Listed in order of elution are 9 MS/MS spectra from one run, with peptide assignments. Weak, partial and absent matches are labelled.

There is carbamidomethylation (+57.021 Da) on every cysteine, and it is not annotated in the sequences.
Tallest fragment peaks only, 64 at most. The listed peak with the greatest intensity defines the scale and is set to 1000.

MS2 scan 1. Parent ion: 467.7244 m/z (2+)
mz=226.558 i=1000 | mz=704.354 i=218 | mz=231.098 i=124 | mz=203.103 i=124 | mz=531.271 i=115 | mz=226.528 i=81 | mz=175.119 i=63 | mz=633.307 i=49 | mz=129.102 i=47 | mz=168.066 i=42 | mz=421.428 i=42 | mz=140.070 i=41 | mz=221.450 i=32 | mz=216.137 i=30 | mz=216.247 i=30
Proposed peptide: TEAANAMAR, 0.90
PTMs: none
Matched intensity: 28%
Backbone bonds with an ion: 3 of 8
Source protein: Branched-chain amino acid ABC transporter substrate-binding protein (CBS1_05020, A0ABX5QRP7)
Neutral mass: 933.434 Da
Order taken from the database: T1-E2, A4-A8
Annotated peaks: y1 at 175.119; a2 at 203.103; b2 at 231.098; y6 at 633.307; y7 at 704.354

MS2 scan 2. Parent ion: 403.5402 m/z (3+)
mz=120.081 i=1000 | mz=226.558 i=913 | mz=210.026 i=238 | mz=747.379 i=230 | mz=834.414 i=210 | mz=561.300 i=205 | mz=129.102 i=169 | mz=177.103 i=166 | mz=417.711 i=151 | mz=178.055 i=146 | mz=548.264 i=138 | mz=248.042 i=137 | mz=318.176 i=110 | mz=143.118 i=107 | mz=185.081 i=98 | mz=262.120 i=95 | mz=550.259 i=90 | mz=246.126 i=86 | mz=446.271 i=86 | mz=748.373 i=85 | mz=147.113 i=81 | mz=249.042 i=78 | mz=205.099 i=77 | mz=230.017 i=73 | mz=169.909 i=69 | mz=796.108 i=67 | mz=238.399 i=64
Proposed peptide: LGGFSWDKNGK, 0.99
PTMs: none
Matched intensity: 57%
Backbone bonds with an ion: 7 of 10
Source protein: Peptide ABC transporter substrate-binding protein (CBS1_06675, A0ABX5QSF3)
Neutral mass: 1207.599 Da
Order taken from the database: G2-F4, N9-G10
Annotated peaks: immonium F at 120.081; y1-H2O at 129.102; a2 at 143.118; y1 at 147.113; int GF-CO at 177.103; int GF at 205.099; int GGF at 262.120; y3 at 318.176; y7++ at 417.711; y4 at 446.271; y10++ at 548.264; y5 at 561.300; y6 at 747.379; y7 at 834.414

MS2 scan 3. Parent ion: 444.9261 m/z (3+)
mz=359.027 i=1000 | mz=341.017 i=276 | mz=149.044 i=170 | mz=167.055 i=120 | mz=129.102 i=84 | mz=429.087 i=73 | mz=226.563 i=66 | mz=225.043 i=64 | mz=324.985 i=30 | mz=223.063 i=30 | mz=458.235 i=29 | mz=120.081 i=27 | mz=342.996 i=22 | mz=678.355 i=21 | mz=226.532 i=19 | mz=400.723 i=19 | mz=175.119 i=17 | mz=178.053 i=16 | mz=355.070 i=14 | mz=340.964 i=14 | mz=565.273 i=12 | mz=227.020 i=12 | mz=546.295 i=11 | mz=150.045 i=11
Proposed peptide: KLLDGKLENFR, 0.90
PTMs: none
Matched intensity: 4%
Backbone bonds with an ion: 4 of 10
Neutral mass: 1331.756 Da
Order taken from the database: K1-L2, L3-K6, E8-F10
Annotated peaks: immonium F at 120.081; y1 at 175.119; y9++ at 546.295; y4 at 565.273; y5 at 678.355

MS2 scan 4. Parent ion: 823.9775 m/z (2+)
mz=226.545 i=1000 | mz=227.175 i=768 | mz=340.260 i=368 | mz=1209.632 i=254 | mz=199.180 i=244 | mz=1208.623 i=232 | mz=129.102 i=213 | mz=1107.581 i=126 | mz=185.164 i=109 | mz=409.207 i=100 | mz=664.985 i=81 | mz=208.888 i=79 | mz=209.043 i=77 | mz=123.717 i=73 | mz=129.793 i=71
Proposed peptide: ILLVTGGTGTFGNAVVK, 0.90
PTMs: none
Matched intensity: 58%
Backbone bonds with an ion: 4 of 16
Neutral mass: 1645.940 Da
Order taken from the database: G6-K17
Annotated peaks: y1-H2O at 129.102; a2 at 199.180; b2 at 227.175; b3 at 340.260; y12 at 1107.581; y13 at 1208.623; y13 M+1 at 1209.632

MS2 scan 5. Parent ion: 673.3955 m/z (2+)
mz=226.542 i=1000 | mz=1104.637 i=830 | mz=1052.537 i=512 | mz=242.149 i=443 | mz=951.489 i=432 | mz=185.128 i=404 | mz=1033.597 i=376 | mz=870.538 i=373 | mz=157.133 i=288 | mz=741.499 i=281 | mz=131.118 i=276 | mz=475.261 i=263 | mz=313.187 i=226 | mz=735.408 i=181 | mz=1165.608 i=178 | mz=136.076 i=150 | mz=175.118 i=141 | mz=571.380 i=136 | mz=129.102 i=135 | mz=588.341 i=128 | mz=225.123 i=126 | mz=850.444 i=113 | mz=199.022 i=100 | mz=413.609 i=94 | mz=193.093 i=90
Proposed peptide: IQAYEGIVIAIR, 0.90
PTMs: none
Matched intensity: 50%
Backbone bonds with an ion: 5 of 11
Source protein: Large ribosomal subunit protein bL19 (rplS, A0ABX5QQ67)
Neutral mass: 1344.776 Da
Order taken from the database: I1-Q2, G6-I11
Annotated peaks: immonium Y at 136.076; int IA-CO at 157.133; y1 at 175.118; int IA at 185.128; b2-NH3 at 225.123; b2 at 242.149; b3 at 313.187; y7 at 741.499; y8 at 870.538; y9 at 1033.597; y10 at 1104.637

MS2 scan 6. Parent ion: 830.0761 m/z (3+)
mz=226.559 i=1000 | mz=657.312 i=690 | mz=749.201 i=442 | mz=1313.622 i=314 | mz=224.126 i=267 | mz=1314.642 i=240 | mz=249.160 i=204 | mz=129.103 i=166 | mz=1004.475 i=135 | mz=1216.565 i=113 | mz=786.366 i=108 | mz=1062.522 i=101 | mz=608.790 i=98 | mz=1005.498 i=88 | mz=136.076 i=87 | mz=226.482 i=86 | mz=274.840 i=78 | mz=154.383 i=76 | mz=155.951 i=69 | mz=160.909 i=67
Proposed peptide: YIGSGKLDGNGIPPDFFSDVYAR, 0.60 / other, 0.40
Neutral mass: 2487.206 Da
Annotated peaks: immonium Y at 136.076; a2 at 249.160; y10++ at 608.790; y11++ at 657.312; y8 at 1004.475; b10 at 1005.498; b11 at 1062.522; y10 at 1216.565; y11 at 1313.622

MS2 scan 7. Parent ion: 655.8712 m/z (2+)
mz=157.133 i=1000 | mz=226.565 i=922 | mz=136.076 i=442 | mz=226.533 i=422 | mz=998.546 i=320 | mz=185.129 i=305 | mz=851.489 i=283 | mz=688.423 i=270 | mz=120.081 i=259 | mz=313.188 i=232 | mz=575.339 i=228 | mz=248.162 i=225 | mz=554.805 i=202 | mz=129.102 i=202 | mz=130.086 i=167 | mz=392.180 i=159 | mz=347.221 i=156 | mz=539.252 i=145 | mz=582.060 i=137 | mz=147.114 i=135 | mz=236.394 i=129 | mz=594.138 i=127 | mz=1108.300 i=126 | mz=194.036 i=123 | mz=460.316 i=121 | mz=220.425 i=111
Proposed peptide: AIQFYIDLVTK, 0.50 / ALQFYIDLVTK, 0.50
Neutral mass: 1309.728 Da
Annotated peaks for the leading candidate: immonium F at 120.081; y1-H2O at 129.102; y1-NH3 at 130.086; immonium Y at 136.076; y1 at 147.114; a2 at 157.133; b2 at 185.129; y2 at 248.162; b3 at 313.188; int YID at 392.180; y4 at 460.316; int FYID at 539.252; y9-H2O++ at 554.805; y5 at 575.339; y6 at 688.423; y7 at 851.489; y8 at 998.546

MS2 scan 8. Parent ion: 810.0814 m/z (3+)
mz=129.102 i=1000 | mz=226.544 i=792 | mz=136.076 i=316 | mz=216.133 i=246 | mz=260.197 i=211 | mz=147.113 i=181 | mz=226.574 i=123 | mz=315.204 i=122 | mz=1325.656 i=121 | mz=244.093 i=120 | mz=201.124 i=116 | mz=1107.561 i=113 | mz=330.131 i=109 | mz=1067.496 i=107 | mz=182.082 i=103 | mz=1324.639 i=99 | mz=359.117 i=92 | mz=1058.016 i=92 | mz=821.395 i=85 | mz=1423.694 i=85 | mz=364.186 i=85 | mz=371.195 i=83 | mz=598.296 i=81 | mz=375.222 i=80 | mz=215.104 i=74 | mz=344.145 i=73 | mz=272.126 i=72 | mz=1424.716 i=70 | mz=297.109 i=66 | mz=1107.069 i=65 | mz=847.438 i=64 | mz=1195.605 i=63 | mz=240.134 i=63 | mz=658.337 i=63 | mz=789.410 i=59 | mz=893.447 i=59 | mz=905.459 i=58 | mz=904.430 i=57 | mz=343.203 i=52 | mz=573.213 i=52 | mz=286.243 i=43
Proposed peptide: SKVDDIYAIVEKYDWDIDLK, 0.99
PTMs: none
Matched intensity: 57%
Backbone bonds with an ion: 13 of 19
Neutral mass: 2427.222 Da
Order taken from the database: S1-K2, D4-I6, A8-I9, W15-I17
Annotated peaks: y1-H2O at 129.102; immonium Y at 136.076; y1 at 147.113; b2 at 216.133; y2 at 260.197; b3 at 315.204; int VDD at 330.131; int DDI at 344.145; y3 at 375.222; y9++ at 598.296; b6 at 658.337; y6 at 789.410; b7 at 821.395; y7 at 904.430; y8 at 1067.496; y18++ at 1107.069; y18++ M+1 at 1107.561; y9 at 1195.605; y10 at 1324.639; y11 at 1423.694

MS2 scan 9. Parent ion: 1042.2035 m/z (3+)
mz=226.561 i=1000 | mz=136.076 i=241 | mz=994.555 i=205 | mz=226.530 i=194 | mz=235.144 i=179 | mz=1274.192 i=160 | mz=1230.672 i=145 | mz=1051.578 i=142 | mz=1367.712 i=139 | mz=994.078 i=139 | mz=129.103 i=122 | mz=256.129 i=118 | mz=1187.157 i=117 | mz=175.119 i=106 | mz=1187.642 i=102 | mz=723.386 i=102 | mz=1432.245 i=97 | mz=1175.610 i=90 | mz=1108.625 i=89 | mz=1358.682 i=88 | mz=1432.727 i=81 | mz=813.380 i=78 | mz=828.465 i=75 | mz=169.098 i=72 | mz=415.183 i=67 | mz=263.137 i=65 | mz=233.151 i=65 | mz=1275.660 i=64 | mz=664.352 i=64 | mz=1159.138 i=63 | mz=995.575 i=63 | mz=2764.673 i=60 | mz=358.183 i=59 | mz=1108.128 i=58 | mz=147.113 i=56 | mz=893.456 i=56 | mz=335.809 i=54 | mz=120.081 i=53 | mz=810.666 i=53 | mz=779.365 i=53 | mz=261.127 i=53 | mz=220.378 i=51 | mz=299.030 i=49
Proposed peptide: VYEGESSGTIDFAIVQGPLGADRLDFVLR, 0.90
PTMs: none
Matched intensity: 33%
Backbone bonds with an ion: 9 of 28
Neutral mass: 3123.589 Da
Order taken from the database: V1-Y2, E3-E5, G8-T9, F12-I14, V15-L28
Annotated peaks: immonium F at 120.081; immonium Y at 136.076; y1 at 175.119; a2 at 235.144; b2 at 263.137; y15++ at 828.465; y18++ at 994.078; y19++ at 1051.578; y20++ at 1108.128; y20++ M+1 at 1108.625; y22++ at 1187.157; y23++ at 1230.672; y24++ at 1274.192; y26-NH3++ at 1358.682

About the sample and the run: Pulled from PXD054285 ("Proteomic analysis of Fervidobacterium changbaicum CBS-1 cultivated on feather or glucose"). The biological material was derived from Fervidobacterium changbaicum. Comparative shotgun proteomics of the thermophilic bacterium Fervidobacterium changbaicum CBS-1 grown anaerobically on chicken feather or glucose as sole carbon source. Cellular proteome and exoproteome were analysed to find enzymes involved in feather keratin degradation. Sample details: strain: CBS-1; genome: CP026721. Peptides were generated by digestion with trypsin. The instrument used was Orbitrap Exploris 480.